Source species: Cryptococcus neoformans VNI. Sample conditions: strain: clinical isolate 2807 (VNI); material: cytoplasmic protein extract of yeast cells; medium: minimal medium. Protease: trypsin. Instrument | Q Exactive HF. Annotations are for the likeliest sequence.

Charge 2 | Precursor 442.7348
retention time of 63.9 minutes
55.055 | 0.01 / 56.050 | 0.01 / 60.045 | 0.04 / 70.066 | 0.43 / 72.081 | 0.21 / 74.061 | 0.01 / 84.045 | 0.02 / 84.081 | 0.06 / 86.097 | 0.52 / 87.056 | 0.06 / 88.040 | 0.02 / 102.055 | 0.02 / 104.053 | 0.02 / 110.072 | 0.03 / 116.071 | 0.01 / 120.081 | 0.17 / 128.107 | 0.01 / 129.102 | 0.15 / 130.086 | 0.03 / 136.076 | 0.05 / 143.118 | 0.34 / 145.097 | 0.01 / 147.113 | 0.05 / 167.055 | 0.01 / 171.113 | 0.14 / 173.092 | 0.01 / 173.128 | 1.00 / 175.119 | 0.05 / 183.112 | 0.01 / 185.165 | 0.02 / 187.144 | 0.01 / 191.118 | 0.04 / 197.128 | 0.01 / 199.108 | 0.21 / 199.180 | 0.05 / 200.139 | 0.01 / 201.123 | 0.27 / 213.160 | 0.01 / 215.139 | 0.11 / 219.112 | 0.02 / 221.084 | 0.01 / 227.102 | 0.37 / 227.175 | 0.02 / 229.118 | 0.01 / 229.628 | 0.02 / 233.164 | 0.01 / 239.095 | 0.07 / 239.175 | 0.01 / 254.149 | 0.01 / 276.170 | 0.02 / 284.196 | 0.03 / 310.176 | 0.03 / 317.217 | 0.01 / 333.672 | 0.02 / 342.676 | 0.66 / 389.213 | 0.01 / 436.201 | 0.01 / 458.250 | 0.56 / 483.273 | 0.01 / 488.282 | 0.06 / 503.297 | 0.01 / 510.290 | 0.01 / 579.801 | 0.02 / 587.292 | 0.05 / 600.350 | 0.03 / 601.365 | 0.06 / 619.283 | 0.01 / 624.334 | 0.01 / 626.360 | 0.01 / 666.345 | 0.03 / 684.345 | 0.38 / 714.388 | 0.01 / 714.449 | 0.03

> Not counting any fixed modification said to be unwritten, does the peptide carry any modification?
None.

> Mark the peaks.
175.119 y1 +R, 458.250 y3 +PW, 587.292 y4 +E, 684.345 y5 +P, 342.676 y5²⁺, 201.123 b2 +SL, 333.672 y5-H2O²⁺, 183.112 b2-H2O, 60.045 a1, 173.128 a2, 199.108 internal-PE-CO, 227.102 internal-PE, 70.066 imm. P, 84.045 imm. E-H2O, 86.097 imm. L/I, 102.055 imm. E

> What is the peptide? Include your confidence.
SLPEPWR
Estimated confidence: very likely, 90%
Likely co-fragmented peptide: GINPWIGK (2+), giving 147.113 y1, 171.113 b2, 317.217 y3, 503.297 y4, 600.350 y5, 714.388 y6